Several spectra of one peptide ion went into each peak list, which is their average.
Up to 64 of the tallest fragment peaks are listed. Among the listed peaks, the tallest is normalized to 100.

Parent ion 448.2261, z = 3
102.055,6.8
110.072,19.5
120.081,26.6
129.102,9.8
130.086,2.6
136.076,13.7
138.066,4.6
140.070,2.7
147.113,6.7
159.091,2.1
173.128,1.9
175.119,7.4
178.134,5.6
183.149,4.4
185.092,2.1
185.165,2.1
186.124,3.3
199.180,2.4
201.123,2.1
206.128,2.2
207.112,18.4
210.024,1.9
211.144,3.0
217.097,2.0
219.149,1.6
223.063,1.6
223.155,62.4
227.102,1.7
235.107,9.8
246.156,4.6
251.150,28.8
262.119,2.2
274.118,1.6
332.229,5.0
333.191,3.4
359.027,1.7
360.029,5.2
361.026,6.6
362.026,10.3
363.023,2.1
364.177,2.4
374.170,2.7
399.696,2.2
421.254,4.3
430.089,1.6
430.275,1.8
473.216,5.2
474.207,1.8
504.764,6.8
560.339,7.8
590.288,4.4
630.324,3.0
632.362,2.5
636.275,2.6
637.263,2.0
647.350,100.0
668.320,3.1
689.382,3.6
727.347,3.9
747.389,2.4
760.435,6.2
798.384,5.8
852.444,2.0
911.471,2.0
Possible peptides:
1. QTFNYELDGKK, 99%
Chemical formula: C60H91N15O20; Calculated mass: 1341.6565 Da; Bond coverage: 5 of 10
Annotation: 102.055 [imm(E)] | 120.081 [imm(F)] | 129.102 [y1-H2O+] | 130.086 [y1-NH3+] | 136.076 [imm(Y)] | 147.113 [y1+] | 332.229 [y3+] | 473.216 [b4-H2O+] | 560.339 [y5+] | 636.275 [b5-H2O+] | 637.263 [b5-NH3+] | 689.382 [y6+] | 852.444 [y7+]

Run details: Source species: Escherichia coli. The experiment used HCD for fragmentation.